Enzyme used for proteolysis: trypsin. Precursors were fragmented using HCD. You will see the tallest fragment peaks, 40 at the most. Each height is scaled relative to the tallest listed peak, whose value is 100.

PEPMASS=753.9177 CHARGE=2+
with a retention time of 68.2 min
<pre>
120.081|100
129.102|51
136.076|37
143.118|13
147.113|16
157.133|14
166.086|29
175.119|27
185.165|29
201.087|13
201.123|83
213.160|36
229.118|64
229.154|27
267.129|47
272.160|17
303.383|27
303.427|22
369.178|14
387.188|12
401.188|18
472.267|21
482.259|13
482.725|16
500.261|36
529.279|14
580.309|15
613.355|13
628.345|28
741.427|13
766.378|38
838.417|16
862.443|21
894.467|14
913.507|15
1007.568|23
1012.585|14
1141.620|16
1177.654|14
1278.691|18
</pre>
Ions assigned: imm F at 120.08 | y1 at 166.09 | a2 at 201.12 | b2 at 229.12 | y2 at 267.13 | int TGI at 272.16 | b4-H2O at 369.18 | b4 at 387.19 | b5-H2O at 482.26 | b6 at 613.36 | y7 at 766.38 | y8 at 894.47 | y9 at 1007.57 | b11 at 1141.62 | y11 at 1177.65 | y12 at 1278.69
Proposed peptides: {"VETGILKPGM(ox)VVTF": "medium", "VETGILKP(ox)GMVVTF": "very low"}
Too few site-determining ions to place the modification firmly.
Precursor neutral mass: 1505.821 Da